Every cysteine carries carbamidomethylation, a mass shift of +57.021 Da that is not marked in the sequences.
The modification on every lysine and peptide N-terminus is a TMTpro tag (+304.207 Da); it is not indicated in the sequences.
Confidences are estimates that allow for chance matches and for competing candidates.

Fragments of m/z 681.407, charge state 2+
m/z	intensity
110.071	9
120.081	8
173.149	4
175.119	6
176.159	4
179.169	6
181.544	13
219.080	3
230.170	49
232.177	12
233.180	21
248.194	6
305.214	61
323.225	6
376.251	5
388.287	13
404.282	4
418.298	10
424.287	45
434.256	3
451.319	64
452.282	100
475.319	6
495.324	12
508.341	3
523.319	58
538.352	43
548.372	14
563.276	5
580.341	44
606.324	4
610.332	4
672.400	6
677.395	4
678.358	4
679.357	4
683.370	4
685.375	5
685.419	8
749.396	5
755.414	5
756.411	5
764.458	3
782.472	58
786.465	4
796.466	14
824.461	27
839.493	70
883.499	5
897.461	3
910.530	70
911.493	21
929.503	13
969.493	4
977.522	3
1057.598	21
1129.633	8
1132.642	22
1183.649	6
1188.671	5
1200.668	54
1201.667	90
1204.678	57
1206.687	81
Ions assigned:
m/z 451.319: y1 +K
m/z 538.352: y2 +S
m/z 685.419: y3 +F
m/z 782.472: y4 +P
m/z 839.493: y5 +G
m/z 910.530: y6 +A
m/z 452.282: b1 +F
m/z 523.319: b2 +A
m/z 580.341: b3 +G
m/z 677.395: b4 +P
m/z 824.461: b5 +F
m/z 911.493: b6 +S
m/z 764.458: y4-18
m/z 424.287: a1
m/z 495.324: a2
m/z 796.466: a5
m/z 883.499: a6
m/z 672.400: prec-18^2
m/z 120.081: immonium F
m/z 305.214: intact tag
Proposed peptide: FAGPFSK, 99%
Chemical formula: C53[13C]14H102N10[15N]4O15
Calculated monoisotopic mass: 1360.8000 Da
Explained intensity: 54%
Bond coverage: 6 of 6
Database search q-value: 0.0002
Protein: Neurofibromin (Nf1, Q04690)
Precursor neutral mass: 1360.799 Da

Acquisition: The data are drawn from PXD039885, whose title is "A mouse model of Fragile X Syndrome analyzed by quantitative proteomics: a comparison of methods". Sample origin: Mus musculus. Recorded for this sample: material: cerebellum; tmt mix: wild type and Fmr1 knockout. Proteolysis: trypsin. Fragmentation: HCD; instrument: Orbitrap Eclipse.